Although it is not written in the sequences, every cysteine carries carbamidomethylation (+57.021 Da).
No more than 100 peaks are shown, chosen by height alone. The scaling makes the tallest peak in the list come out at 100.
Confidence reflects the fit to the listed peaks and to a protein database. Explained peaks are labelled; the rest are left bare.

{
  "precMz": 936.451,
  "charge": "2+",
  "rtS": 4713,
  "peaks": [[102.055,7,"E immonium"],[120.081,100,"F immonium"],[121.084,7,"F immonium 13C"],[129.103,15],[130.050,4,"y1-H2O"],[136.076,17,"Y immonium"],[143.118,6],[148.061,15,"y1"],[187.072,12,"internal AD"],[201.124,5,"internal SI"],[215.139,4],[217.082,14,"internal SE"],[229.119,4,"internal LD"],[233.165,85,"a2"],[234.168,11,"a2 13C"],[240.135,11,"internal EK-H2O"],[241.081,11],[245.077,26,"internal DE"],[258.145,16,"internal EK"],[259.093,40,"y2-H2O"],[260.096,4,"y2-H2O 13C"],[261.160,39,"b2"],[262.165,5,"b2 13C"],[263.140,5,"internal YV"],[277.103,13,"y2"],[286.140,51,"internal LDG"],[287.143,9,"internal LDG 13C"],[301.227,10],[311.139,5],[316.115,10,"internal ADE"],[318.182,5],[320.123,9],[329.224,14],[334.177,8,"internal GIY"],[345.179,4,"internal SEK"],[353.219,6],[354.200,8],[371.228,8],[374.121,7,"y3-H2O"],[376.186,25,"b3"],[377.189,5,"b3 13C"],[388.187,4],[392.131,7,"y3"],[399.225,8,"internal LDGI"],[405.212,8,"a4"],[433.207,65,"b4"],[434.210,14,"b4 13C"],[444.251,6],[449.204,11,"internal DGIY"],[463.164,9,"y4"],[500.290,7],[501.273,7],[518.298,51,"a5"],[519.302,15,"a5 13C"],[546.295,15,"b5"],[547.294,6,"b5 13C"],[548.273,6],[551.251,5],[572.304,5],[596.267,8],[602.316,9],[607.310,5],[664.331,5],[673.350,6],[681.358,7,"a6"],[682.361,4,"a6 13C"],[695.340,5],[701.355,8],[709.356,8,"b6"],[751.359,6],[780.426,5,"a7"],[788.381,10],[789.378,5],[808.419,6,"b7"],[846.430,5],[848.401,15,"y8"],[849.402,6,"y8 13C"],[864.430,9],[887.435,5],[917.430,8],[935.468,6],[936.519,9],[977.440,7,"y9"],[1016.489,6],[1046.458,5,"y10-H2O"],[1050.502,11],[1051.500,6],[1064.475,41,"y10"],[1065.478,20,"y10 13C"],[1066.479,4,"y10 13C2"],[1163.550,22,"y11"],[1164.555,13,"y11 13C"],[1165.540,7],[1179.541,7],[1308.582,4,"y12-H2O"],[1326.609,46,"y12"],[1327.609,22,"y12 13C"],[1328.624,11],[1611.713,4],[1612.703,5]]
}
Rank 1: FLDGIYVSEKGSIADEE
Probability: 99%
Close rivals: none close
Elemental formula: C83H126N18O31
Theoretical neutral mass: 1870.8836 Da
Explained intensity: 77%
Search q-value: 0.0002
Precursor neutral mass: 1870.887 Da
Order taken from the database: F1-L2, K10-I13

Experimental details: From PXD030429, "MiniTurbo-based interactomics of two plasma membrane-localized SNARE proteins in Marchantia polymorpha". Organism(s): Marchantia polymorpha. Digested with trypsin. Instrument used: Q Exactive. Fragmentation used: HCD.